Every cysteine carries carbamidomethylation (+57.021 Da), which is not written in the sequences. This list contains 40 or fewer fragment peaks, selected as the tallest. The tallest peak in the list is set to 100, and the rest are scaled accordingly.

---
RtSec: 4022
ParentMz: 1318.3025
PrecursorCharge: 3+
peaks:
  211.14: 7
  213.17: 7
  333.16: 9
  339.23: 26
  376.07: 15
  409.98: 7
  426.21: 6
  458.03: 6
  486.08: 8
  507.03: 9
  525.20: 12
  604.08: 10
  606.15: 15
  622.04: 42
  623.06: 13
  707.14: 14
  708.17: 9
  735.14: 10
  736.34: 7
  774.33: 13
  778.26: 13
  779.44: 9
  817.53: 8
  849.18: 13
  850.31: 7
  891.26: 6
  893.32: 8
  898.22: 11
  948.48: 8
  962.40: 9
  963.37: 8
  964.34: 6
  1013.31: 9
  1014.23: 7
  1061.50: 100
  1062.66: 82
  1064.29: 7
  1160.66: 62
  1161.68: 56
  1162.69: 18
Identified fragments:
y2 333.16
b5-H2O 507.03
b5 525.20
b6-H2O 604.08
y5 606.15
b6 622.04
b6 isotope 623.06
y6 707.14
y7 778.26
y15^2+ 817.53
b9 849.18
b9 isotope 850.31
y8 893.32
b10 962.40
y10 or b11 1061.50
b21^2+ or b12 1160.66
Assignment: TTGQHPGGIIVVPDYMDIYDFSPIQFPADATGSEWK (fairly high)
Modifications: none
Chemical formula: C181H262N42O56S
Explained intensity: 50%
Bond coverage: 10 of 35
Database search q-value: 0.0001
From protein: DNA polymerase III PolC-type (polC, P13267)
Observed mass: 3951.886 Da

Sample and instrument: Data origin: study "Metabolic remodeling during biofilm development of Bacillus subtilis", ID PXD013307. The sample was sourced from Bacillus subtilis subsp. subtilis NCIB 3610 = ATCC 6051 = DSM 10. Sample conditions: strain: NCIB 3610; material: pellicle biofilm cells; time: 28 h. Digest: trypsin. Method used for fragmentation: HCD. Fragments were measured at unit resolution, so match them within 0.5 m/z.